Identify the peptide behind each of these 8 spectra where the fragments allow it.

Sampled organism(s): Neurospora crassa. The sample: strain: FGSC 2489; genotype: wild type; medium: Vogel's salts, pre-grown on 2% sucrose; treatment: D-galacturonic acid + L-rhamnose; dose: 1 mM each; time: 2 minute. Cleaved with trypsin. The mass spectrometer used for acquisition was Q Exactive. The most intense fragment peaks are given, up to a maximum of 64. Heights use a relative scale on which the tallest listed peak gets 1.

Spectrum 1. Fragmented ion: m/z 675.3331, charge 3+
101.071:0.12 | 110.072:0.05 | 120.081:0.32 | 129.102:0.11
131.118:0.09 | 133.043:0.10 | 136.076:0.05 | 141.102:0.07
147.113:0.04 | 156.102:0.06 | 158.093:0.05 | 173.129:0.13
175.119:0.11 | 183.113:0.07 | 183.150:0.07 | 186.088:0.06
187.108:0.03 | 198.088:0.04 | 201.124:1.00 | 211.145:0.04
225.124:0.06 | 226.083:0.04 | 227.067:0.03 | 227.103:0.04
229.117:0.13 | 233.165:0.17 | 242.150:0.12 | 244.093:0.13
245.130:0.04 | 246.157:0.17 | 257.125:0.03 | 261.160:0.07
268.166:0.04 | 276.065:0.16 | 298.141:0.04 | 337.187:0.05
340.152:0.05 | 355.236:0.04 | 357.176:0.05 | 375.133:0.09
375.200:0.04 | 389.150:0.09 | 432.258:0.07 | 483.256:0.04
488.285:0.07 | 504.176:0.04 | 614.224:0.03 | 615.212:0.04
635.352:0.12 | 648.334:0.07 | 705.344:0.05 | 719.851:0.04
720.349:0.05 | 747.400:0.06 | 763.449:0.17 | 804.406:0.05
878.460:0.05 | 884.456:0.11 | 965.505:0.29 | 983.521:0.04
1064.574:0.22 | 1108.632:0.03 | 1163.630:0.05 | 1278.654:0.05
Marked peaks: 175.119 = y_1+, 246.157 = y_2+, 375.200 = y_3+, 488.285 = y_4+, 635.352 = y_5+, 763.449 = y_6+, 878.460 = y_7+, 965.505 = y_8+, 483.256 = y_8++, 1064.574 = y_9+, 1163.630 = y_10+, 1278.654 = y_11+, 719.851 = y_12++, 229.117 = b_2+, 357.176 = b_3+, 158.093 = y_1-NH3+, 340.152 = b_3-NH3+, 201.124 = a_2+, 187.108 = int. VS, 233.165 = int. FL-CO, 242.150 = int. IQ, 244.093 = int. QD, 261.160 = int. FL, 276.065 = int. C(+57.02)D, 375.133 = int. C(+57.02)DV, 389.150 = int. DLC(+57.02), 504.176 = int. DLC(+57.02)D, 101.071 = Imm-Q, 120.081 = Imm-F, 133.043 = Imm-C(cam), 720.349 = y_12++ isotope
Ranking: {"DIQDLC(+57.02)DVVSDKFLEAR picked at isotope +1": 0.99}

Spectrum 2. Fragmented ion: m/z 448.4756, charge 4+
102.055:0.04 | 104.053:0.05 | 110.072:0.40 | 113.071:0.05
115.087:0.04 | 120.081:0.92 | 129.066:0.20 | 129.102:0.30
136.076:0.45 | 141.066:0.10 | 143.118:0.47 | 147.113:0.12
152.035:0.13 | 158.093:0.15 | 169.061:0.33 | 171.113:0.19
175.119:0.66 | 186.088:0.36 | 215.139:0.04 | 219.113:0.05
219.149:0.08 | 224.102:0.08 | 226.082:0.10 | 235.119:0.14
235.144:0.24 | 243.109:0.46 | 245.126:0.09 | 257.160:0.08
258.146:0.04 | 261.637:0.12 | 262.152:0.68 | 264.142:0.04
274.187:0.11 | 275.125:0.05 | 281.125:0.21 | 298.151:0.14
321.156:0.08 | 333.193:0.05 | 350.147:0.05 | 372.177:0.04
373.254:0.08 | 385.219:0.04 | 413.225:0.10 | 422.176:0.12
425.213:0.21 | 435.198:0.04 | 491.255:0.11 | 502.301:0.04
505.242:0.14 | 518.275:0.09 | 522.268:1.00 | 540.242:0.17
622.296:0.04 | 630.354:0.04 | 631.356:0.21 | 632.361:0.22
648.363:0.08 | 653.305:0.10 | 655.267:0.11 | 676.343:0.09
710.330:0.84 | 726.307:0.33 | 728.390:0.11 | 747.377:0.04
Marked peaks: 175.119 = y_1+, 274.187 = y_2+, 373.254 = y_3+, 502.301 = y_4+, 728.390 = y_6+, 413.225 = y_7++, 245.126 = b_2+, 158.093 = y_1-NH3+, 257.160 = y_2-NH3+, 350.147 = int. HPD, 372.177 = int. PHH, 102.055 = Imm-E, 110.072 = Imm-H, 120.081 = Imm-F
Ranking: {"FPHHPDHPPPEEVVR picked at isotope +1": 0.90}

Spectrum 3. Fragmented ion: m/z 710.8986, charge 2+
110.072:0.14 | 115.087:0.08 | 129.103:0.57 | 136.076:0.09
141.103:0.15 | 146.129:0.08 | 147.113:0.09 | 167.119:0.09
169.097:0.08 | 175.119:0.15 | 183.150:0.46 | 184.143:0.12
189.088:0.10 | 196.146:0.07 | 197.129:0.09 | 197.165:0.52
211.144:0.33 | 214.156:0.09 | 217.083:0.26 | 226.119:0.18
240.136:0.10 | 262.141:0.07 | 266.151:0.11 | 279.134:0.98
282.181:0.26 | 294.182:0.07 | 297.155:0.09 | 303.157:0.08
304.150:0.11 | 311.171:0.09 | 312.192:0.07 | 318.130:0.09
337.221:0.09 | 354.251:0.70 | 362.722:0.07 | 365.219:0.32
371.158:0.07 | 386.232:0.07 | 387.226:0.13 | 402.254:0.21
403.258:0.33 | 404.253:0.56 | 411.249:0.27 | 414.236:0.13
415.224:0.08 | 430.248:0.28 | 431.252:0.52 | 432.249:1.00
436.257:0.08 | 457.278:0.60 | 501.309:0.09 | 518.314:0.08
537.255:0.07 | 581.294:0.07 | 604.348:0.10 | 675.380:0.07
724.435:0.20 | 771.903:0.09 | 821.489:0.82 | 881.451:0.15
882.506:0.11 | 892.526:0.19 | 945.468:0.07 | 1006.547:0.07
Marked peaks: 147.113 = y_1+, 457.278 = y_5+, 724.435 = y_8+, 362.722 = y_8++, 821.489 = y_9+, 411.249 = y_9++, 892.526 = y_10+, 217.083 = b_2+, 318.130 = b_3+, 129.103 = y_1-H2O+, 581.294 = b_6-H2O+, 189.088 = a_2+, 240.136 = int. PAA, 266.151 = int. APP, 282.181 = int. PIA, 294.182 = int. TPI-H2O, 311.171 = int. PAAA, 312.192 = int. TPI, 365.219 = int. PPAV, 436.257 = int. PAVPA
Ranking: {"SETPIAPPAVPAAAK picked at isotope +1": 0.99}

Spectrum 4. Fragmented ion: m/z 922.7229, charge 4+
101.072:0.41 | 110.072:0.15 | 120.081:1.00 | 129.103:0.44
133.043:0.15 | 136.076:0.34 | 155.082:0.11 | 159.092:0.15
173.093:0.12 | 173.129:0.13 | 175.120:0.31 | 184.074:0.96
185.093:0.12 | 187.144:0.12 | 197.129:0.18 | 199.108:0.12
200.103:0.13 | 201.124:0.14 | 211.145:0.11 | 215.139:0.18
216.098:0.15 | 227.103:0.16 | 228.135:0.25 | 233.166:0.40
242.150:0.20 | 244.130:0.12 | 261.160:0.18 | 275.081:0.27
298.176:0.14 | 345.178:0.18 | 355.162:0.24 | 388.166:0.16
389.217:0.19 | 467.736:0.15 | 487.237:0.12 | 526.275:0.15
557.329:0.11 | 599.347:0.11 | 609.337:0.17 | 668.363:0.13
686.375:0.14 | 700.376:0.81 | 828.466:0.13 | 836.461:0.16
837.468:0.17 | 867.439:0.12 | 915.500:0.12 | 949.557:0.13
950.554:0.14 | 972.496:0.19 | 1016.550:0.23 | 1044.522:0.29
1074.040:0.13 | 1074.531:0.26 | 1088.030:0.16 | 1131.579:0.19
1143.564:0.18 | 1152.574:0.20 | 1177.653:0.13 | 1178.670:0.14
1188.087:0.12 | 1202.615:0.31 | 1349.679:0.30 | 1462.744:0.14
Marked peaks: 175.120 = y_1+, 700.376 = y_6+, 828.466 = y_7+, 915.500 = y_8+, 1016.550 = y_9+, 1131.579 = y_10+, 1202.615 = y_11+, 1349.679 = y_12+, 1462.744 = y_13+, 867.439 = y_16++, 1044.522 = y_19++, 1088.030 = y_20++, 215.139 = b_2+, 557.329 = b_6+, 686.375 = b_7+, 1143.564 = y_21-NH3++, 197.129 = b_2-H2O+, 298.176 = b_3-H2O+, 668.363 = b_7-H2O+, 187.144 = a_2+, 242.150 = int. AAV, 244.130 = int. TAA, 345.178 = int. TTAA, 355.162 = int. PEQ, 388.166 = int. C(+57.02)NI, 487.237 = int. LVC(+57.02)N, 101.072 = Imm-Q, 120.081 = Imm-F, 133.043 = Imm-C(cam)
Ranking: {"ITTAAVELVC(+57.02)NIVQSPEQAEALFADTSKPQAQTR picked at isotope +1": 0.70, "ITTAAVELVC(+57.02)N(+0.98)IVQSPEQAEALFADTSKPQAQTR": 0.10, "ITTAAVELVC(+57.02)NIVQ(+0.98)SPEQAEALFADTSKPQAQTR": 0.10}
A deamidated peptide is hard to tell from a heavier isotope of the unmodified one.

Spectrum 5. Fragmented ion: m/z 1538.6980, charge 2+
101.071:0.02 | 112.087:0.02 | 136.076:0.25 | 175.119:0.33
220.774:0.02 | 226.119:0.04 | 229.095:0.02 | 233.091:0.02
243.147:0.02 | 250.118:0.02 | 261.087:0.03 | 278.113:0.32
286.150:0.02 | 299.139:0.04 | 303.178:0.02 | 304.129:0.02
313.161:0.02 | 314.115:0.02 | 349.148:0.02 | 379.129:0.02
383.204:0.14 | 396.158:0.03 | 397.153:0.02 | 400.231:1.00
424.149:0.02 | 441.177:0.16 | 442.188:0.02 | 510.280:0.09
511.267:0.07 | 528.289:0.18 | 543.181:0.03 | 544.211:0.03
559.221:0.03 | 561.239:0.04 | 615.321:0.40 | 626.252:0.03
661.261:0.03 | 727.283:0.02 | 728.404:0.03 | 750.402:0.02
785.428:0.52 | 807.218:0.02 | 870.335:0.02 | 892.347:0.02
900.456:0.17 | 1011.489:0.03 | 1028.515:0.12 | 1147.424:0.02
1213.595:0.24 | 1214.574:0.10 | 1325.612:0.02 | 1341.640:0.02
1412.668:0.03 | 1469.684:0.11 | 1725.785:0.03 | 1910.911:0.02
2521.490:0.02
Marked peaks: 175.119 = y_1+, 303.178 = y_2+, 400.231 = y_3+, 528.289 = y_4+, 615.321 = y_5+, 728.404 = y_6+, 785.428 = y_7+, 900.456 = y_8+, 1028.515 = y_9+, 1213.595 = y_11+, 1341.640 = y_12+, 1910.911 = y_18+, 278.113 = b_2+, 441.177 = b_3+, 661.261 = b_5+, 286.150 = y_2-NH3+, 383.204 = y_3-NH3+, 510.280 = y_4-H2O+, 511.267 = y_4-NH3+, 1011.489 = y_9-NH3+, 261.087 = b_2-NH3+, 424.149 = b_3-NH3+, 250.118 = a_2+, 226.119 = int. QP, 229.095 = int. NN, 349.148 = int. YGQ, 101.071 = Imm-Q, 112.087 = Imm-R-NH3, 136.076 = Imm-Y
Ranking: {"YNYYGQNNFGQQQGAQGQQDGLSQPQR picked at isotope +2": 0.90}

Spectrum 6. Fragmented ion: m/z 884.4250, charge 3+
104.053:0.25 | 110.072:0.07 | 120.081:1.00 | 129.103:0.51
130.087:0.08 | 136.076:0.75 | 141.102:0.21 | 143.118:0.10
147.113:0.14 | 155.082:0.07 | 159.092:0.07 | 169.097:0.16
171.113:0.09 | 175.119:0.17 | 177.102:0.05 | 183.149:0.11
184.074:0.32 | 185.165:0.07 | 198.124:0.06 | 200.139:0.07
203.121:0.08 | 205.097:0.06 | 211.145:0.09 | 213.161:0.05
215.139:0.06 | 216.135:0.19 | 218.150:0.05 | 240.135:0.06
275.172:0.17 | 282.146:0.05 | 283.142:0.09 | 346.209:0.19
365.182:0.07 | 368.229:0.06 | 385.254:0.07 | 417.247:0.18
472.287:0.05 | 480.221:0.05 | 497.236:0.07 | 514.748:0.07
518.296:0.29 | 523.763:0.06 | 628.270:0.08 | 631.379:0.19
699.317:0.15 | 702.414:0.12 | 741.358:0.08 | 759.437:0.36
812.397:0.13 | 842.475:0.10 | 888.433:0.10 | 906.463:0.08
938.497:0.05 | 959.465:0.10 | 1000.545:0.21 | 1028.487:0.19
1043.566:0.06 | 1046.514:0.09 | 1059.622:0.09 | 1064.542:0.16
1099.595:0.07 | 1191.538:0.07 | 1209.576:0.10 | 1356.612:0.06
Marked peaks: 147.113 = y_1+, 218.150 = y_2+, 275.172 = y_3+, 346.209 = y_4+, 417.247 = y_5+, 518.296 = y_6+, 631.379 = y_7+, 702.414 = y_8+, 759.437 = y_9+, 906.463 = y_10+, 1064.542 = y_12+, 169.097 = b_2+, 699.317 = b_7+, 812.397 = b_8+, 959.465 = b_9+, 1209.576 = b_11+, 129.103 = y_1-H2O+, 130.087 = y_1-NH3+, 200.139 = y_2-H2O+, 842.475 = y_10-CH4SO+, 1000.545 = y_12-CH4SO+, 523.763 = y_12-H2O++, 1028.487 = b_10-H2O+, 1191.538 = b_11-H2O+, 141.102 = a_2+, 215.139 = int. IT, 282.146 = int. PPS, 497.236 = int. PPSTN, 104.053 = Imm-M, 120.081 = Imm-F, 136.076 = Imm-Y
Ranking: {"APPSTNMLFSYFMVGTM(+15.99)GAITAAGAK picked at isotope +1": 0.99}

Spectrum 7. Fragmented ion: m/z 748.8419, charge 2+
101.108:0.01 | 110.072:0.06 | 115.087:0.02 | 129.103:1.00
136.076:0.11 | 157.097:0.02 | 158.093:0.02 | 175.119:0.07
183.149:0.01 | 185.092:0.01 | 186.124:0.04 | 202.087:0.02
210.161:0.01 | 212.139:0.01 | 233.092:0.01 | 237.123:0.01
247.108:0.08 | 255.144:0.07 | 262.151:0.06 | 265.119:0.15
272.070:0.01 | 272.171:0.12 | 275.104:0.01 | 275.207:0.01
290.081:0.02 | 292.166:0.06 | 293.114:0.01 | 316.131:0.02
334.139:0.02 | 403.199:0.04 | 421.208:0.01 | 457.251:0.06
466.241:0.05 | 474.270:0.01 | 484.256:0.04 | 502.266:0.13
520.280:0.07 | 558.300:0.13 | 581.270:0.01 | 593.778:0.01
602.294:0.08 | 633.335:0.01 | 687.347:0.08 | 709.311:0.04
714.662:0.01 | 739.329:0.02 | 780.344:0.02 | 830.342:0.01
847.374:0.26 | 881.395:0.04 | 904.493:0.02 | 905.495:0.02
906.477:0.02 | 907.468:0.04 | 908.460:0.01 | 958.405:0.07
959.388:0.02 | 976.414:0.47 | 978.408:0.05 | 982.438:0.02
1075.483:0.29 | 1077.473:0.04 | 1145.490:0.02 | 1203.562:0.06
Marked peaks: 175.119 = y_1+, 272.171 = y_2+, 457.251 = y_4+, 558.300 = y_5+, 687.347 = y_6+, 847.374 = y_7+, 976.414 = y_8+, 1075.483 = y_9+, 602.294 = y_10++, 293.114 = b_2+, 421.208 = b_3+, 520.280 = b_4+, 158.093 = y_1-NH3+, 255.144 = y_2-NH3+, 830.342 = y_7-NH3+, 958.405 = y_8-H2O+, 959.388 = y_8-NH3+, 593.778 = y_10-NH3++, 275.104 = b_2-H2O+, 403.199 = b_3-H2O+, 502.266 = b_4-H2O+, 265.119 = a_2+, 272.070 = int. EC(+57.02)-H2O, 290.081 = int. EC(+57.02), 292.166 = int. YK, 101.108 = Imm-K, 136.076 = Imm-Y
Ranking: {"EYKVEC(+57.02)ETGQPR picked at isotope +1": 0.99}

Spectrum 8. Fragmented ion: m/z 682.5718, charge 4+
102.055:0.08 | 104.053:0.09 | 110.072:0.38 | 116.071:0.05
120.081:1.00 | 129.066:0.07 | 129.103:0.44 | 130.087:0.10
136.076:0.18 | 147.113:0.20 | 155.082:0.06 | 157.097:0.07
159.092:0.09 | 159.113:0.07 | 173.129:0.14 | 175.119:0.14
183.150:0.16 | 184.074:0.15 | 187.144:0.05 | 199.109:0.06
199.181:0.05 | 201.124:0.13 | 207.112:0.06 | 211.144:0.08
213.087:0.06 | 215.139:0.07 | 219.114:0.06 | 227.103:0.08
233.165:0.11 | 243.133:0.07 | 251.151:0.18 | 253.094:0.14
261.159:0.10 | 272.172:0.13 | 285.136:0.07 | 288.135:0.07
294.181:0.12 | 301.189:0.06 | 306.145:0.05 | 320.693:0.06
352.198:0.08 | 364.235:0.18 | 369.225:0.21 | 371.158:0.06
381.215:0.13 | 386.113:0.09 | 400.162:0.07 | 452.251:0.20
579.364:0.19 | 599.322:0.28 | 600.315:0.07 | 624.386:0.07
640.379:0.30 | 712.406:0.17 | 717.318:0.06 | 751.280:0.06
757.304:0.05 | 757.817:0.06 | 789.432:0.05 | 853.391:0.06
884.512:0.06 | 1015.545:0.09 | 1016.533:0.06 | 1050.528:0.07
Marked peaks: 147.113 = y_1+, 294.181 = y_2+, 381.215 = y_3+, 452.251 = y_4+, 599.322 = y_5+, 712.406 = y_6+, 129.103 = y_1-H2O+, 130.087 = y_1-NH3+, 386.113 = b_3-H2O+, 751.280 = b_6-H2O+, 102.055 = a_1+, 288.135 = int. FAS-H2O, 306.145 = int. FAS, 371.158 = int. PDTG, 400.162 = int. FHD, 110.072 = Imm-H, 120.081 = Imm-F, 136.076 = Imm-Y
Ranking: {"EC(+57.02)NIHDYSIFHDPDTGILFASFK picked at isotope +1": 0.90}